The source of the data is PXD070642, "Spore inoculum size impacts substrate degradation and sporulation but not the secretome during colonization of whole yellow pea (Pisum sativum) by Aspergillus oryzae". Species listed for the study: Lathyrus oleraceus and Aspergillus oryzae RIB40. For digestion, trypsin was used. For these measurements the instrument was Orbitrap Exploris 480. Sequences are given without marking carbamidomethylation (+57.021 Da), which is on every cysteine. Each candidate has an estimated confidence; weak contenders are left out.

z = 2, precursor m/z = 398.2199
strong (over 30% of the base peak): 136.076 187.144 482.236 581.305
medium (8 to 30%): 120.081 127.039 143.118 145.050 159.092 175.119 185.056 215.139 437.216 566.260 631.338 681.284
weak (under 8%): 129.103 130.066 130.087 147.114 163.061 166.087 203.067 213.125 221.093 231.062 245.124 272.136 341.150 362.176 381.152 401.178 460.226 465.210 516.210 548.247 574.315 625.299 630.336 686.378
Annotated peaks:
136.076: Y immonium
175.119: y_1
187.144: a_2
215.139: b_2
221.093: GY internal
245.124: y_2-NH3
465.210: y_4-NH3
482.236: y_4
581.305: y_5
Shortlist:
- TLVGYSR (confidence 85%)
- none of these (confidence 15%)
Formula: C35H58N10O11
Precursor error: -4.3 ppm
Matched intensity: 58%
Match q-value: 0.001
Protein: Probable exo-1,4-beta-xylosidase bxlB (bxlB, Q2TYT2)
Organism: Aspergillus oryzae